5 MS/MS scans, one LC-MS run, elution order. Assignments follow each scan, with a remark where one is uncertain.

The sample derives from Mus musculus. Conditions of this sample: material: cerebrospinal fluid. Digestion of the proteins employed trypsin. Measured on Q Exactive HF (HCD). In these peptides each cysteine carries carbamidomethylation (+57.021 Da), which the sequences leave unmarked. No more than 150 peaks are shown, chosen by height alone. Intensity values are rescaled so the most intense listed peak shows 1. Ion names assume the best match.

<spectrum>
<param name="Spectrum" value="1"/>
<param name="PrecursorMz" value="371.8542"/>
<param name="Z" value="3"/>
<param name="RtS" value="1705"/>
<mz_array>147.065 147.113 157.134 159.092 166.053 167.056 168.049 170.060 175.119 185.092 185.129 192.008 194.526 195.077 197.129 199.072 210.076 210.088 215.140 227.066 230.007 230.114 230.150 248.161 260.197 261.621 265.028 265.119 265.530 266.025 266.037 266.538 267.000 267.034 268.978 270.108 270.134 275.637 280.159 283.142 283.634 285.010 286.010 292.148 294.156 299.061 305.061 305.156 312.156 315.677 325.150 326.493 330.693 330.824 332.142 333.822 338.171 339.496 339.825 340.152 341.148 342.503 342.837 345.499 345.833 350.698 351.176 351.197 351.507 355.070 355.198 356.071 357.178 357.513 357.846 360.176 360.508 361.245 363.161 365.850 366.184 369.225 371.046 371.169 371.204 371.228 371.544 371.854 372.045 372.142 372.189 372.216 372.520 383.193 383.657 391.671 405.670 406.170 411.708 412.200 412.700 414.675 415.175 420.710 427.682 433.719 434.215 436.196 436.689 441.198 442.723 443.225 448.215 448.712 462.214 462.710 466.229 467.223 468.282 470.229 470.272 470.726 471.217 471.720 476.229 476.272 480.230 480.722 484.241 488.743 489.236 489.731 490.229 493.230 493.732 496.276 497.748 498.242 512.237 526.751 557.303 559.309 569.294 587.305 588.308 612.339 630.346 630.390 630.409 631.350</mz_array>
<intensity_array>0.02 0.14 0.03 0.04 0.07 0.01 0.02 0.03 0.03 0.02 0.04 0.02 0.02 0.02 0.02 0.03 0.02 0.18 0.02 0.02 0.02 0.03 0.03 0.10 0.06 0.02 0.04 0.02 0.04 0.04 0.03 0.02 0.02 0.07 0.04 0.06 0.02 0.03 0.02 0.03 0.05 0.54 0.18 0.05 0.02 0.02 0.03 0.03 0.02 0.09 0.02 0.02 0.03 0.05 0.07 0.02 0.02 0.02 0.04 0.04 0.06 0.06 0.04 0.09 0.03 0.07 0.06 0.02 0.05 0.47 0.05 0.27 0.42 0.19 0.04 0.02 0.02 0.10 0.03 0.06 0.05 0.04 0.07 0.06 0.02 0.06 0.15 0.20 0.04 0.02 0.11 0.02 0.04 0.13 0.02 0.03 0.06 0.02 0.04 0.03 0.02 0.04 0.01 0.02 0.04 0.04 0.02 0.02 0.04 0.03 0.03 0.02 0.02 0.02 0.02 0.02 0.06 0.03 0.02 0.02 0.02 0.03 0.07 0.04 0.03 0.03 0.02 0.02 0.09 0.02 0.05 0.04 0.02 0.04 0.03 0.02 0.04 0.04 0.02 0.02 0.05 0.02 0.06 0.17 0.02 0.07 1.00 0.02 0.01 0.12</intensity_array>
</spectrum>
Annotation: no ion series assigned
Proposed peptides: unassigned

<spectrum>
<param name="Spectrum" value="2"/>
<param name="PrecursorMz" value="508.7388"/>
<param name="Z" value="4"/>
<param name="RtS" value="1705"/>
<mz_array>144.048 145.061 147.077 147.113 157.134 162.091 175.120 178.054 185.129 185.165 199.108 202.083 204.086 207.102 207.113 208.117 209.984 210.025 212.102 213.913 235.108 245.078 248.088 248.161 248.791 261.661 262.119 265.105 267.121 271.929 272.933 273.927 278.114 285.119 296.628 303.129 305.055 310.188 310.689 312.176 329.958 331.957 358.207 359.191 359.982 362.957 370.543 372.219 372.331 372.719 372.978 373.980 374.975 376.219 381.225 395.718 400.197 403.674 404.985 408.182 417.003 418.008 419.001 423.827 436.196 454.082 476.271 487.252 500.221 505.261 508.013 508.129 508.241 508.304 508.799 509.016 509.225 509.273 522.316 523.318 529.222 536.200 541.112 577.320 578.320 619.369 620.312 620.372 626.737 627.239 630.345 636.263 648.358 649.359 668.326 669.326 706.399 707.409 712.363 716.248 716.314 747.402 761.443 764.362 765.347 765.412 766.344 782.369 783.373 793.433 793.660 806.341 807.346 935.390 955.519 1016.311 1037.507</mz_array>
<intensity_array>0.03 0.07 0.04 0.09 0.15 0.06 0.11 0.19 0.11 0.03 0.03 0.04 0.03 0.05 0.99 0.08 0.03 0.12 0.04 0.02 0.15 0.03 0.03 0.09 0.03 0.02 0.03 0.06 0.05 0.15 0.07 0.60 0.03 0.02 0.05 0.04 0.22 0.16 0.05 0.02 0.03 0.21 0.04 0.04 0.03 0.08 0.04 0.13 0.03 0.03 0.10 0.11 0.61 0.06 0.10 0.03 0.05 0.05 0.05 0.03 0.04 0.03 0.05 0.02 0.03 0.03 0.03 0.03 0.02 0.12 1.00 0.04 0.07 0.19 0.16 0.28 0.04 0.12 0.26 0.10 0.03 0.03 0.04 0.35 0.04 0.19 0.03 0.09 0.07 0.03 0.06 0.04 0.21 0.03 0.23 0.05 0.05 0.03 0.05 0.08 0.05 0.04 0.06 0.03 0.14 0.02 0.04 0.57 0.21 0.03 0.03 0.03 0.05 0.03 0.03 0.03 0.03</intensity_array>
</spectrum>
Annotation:
145.061  b2
175.120  y1
202.083  b3
261.661  y4++
285.119  b4-H2O
303.129  b4
310.188  y5++
310.689  y5++ isotope
312.176  y2
522.316  y4
523.318  y4 isotope
619.369  y5
620.372  y5 isotope
706.399  y6
793.433  y7
1037.507  y9
Proposed peptides:
* SGGTPAGHN[+0.9840]DVDESSPPLHR with an M+1 precursor (confidence 0.45)
* SGGTPAGHNDVDESSPPLHR with an M+2 precursor (confidence 0.45)

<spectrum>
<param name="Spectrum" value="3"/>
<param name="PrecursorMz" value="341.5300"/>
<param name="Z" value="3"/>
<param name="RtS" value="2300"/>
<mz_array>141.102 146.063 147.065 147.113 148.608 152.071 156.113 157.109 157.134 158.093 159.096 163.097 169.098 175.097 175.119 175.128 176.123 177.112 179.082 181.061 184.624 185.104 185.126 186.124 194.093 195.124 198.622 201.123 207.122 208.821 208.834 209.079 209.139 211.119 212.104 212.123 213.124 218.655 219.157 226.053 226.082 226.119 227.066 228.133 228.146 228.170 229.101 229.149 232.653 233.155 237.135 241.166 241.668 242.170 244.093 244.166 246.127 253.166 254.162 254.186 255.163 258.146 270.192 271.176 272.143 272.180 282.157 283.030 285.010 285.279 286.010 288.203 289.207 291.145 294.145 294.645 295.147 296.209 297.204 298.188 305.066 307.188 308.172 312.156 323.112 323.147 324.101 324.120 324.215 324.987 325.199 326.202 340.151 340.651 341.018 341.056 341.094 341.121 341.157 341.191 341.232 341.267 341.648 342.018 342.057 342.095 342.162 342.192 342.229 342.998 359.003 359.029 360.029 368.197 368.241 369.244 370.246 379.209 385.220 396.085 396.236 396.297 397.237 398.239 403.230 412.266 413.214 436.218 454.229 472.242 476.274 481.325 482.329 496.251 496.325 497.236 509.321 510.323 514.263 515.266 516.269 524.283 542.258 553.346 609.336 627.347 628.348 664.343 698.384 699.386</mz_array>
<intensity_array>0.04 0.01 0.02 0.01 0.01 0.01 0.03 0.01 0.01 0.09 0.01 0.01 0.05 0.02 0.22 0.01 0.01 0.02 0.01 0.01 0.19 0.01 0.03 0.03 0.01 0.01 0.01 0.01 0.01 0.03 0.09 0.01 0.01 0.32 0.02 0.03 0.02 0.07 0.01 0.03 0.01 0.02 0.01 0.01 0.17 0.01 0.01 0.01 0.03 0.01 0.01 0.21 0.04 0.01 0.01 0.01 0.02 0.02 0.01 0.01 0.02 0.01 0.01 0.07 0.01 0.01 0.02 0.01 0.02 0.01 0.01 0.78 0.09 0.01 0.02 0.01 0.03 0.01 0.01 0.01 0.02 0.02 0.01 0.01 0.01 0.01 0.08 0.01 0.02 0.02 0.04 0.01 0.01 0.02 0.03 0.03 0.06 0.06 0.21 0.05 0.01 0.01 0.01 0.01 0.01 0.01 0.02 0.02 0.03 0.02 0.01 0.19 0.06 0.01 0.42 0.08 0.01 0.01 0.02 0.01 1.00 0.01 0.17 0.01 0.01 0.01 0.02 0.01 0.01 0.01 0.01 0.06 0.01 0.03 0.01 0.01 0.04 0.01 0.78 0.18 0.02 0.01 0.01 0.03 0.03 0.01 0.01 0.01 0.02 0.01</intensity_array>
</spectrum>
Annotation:
141.102  internal PA-CO
157.109  y1-H2O
158.093  y1-NH3
159.096  y1-NH3 isotope
169.098  internal PA
175.119  y1
176.123  y1 isotope
198.622  b4++
211.119  b2-NH3
212.123  b2-NH3 isotope
227.066  internal E[-18.0106]D
228.146  b2
229.149  b2 isotope
254.162  internal RP
255.163  b5++
270.192  y2-H2O
271.176  y2-NH3
272.180  y2-NH3 isotope
288.203  y2
289.207  y2 isotope
297.204  a3
307.188  b3-H2O
308.172  b3-NH3
325.199  b3
326.202  b3 isotope
340.151  internal LE[-18.0106]D
368.197  b7++
368.241  a4
369.244  a4 isotope
370.246  a4 2nd isotope
379.209  b4-NH3
385.220  y3-H2O
396.236  b4
397.237  b4 isotope
398.239  b4 2nd isotope
403.230  y3
476.274  y8++
481.325  a5
482.329  a5 isotope
496.251  y4-H2O
497.236  y4-NH3
509.321  b5
510.323  b5 isotope
514.263  y4
515.266  y4 isotope
516.269  y4 2nd isotope
609.336  y5-H2O
627.347  y5
628.348  y5 isotope
698.384  y6
699.386  y6 isotope
Proposed peptides:
* ARPALE[-18.0106]DLR (confidence 0.65)
* ARPALED[-18.0106]LR (confidence 0.25)

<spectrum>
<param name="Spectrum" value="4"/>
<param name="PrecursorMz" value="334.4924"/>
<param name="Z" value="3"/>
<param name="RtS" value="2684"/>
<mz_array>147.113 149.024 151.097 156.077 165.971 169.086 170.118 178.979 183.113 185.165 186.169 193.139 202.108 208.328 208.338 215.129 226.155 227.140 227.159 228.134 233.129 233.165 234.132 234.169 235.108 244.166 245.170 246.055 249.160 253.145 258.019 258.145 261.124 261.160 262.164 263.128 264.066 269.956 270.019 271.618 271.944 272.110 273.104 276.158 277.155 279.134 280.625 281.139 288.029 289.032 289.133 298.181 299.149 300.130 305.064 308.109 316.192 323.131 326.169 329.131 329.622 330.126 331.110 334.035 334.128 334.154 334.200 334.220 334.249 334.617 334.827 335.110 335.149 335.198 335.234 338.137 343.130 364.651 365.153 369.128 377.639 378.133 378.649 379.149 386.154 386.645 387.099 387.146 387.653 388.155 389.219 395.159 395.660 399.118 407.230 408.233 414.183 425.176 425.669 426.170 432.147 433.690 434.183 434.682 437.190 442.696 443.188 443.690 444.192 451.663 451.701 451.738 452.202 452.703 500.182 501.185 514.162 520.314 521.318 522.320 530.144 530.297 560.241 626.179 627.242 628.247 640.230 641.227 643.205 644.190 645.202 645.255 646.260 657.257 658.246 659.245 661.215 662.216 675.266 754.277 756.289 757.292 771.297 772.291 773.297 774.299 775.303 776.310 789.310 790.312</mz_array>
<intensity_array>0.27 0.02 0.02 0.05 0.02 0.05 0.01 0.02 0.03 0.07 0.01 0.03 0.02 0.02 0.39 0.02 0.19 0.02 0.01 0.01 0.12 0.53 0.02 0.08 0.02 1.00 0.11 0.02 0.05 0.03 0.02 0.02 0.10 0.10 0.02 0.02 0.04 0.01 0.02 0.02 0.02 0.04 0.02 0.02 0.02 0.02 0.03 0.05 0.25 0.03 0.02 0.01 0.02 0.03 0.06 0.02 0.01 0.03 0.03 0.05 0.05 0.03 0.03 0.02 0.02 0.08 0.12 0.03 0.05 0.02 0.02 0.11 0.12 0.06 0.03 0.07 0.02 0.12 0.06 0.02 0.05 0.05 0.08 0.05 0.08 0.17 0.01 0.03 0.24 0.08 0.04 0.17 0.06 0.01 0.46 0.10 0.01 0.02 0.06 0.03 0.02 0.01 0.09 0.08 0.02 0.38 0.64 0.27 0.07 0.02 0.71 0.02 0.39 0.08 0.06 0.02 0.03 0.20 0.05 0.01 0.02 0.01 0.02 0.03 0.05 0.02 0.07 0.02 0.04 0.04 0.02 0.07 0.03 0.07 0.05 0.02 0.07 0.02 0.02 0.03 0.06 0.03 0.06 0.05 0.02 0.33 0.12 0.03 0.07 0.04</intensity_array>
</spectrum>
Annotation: no ion series assigned
Proposed peptides: no peptide assigned

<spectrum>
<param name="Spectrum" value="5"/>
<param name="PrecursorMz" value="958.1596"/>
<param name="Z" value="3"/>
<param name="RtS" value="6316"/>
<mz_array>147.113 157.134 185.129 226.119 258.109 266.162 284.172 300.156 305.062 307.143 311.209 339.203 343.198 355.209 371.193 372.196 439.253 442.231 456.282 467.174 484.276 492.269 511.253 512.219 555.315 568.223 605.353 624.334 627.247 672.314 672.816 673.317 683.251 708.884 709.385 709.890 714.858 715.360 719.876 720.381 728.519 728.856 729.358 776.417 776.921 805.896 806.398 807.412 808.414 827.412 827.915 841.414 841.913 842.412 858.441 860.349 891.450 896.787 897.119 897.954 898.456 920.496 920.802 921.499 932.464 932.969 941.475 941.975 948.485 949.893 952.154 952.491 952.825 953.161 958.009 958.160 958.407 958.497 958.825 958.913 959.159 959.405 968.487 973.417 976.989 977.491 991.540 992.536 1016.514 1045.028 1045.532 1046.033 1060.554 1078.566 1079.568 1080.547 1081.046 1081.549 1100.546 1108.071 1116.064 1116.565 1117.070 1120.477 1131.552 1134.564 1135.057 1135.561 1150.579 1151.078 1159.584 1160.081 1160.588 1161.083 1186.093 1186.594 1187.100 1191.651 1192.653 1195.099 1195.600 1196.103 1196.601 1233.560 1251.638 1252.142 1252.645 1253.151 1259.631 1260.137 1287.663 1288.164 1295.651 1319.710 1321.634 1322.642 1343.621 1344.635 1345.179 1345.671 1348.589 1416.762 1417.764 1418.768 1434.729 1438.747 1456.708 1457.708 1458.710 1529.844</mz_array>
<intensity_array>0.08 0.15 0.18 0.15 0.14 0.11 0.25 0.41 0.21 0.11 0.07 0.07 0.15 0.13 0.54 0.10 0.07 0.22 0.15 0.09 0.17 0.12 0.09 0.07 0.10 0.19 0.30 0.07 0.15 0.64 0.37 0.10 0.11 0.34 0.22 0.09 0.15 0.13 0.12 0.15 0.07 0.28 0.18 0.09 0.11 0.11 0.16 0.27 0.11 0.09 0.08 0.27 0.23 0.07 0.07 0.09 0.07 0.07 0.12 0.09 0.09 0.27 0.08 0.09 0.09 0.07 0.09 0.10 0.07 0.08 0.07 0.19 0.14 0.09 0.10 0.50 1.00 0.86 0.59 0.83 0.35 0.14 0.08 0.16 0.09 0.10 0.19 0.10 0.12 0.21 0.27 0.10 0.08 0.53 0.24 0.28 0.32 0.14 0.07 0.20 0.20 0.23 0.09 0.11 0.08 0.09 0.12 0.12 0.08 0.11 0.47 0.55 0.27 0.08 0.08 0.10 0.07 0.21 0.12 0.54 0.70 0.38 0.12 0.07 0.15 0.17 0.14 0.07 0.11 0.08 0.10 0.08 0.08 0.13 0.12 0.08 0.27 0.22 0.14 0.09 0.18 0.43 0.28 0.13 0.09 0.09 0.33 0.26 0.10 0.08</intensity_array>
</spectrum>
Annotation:
147.113  y1
157.134  a2
185.129  b2
226.119  internal PGA
258.109  internal ADA
266.162  y2-H2O
284.172  y2
300.156  b3
339.203  internal LPGA
343.198  a4
355.209  y3
371.193  b4
372.196  b4 isotope
456.282  a5
484.276  b5
492.269  y4
555.315  b6
605.353  y5
624.334  b7-H2O
672.314  b14++
672.816  b14++ isotope
673.317  b14++ 2nd isotope
708.884  y14++
709.385  y14++ isotope
709.890  y14++ 2nd isotope
720.381  y6
728.856  b15++
729.358  b15++ isotope
805.896  b17++
806.398  b17++ isotope
807.412  y7
808.414  y7 isotope
841.414  b18++
841.913  b18++ isotope
842.412  b18++ 2nd isotope
858.441  y26+++
891.450  y17++
896.787  y27+++
897.119  y27+++ isotope
897.954  b19++
898.456  b19++ isotope
920.496  y8
921.499  y8 isotope
932.464  b20-H2O++
932.969  b20-H2O++ isotope
941.475  b20++
941.975  b20++ isotope
952.154  parent-H2O+++
952.491  parent-NH3+++
952.825  parent-NH3+++ isotope
953.161  parent-NH3+++ 2nd isotope
958.160  parent+++
958.497  parent+++ isotope
958.825  parent+++ 2nd isotope
959.159  parent+++ 3rd isotope
976.989  b21++
977.491  b21++ isotope
991.540  y9
992.536  y9 isotope
1016.514  y19++
1045.028  y20++
1045.532  y20++ isotope
1046.033  y20++ 2nd isotope
1060.554  y10-H2O
1078.566  y10
1079.568  y10 isotope
1080.547  y21++
1081.046  y21++ isotope
1081.549  y21++ 2nd isotope
1116.064  y22++
1116.565  y22++ isotope
1117.070  y22++ 2nd isotope
1134.564  b24++
1135.057  b24++ isotope
1135.561  b24++ 2nd isotope
1150.579  y23-H2O++
1151.078  y23-H2O++ isotope
1159.584  y23++
1160.081  y23++ isotope
1160.588  y23++ 2nd isotope
1161.083  y23++ 3rd isotope
1186.093  y24-H2O++
1186.594  y24-H2O++ isotope
1187.100  y24-H2O++ 2nd isotope
1191.651  y11
1192.653  y11 isotope
1195.099  y24++
1195.600  y24++ isotope
1196.103  y24++ 2nd isotope
1196.601  y24++ 3rd isotope
1251.638  y25++
1252.142  y25++ isotope
1252.645  y25++ 2nd isotope
1253.151  y25++ 3rd isotope
1259.631  b26++
1260.137  b26++ isotope
1319.710  y13
1343.621  b14
1344.635  b14 isotope
1416.762  y14
1417.764  y14 isotope
1418.768  y14 2nd isotope
1456.708  b15
1457.708  b15 isotope
1458.710  b15 2nd isotope
1529.844  y15
Proposed peptides:
* IADALASAAGHLDDLPGALSALSDLHAHK and a sodium ion in place of a proton (+21.982 Da), position not fixed by the fragments (confidence 0.90)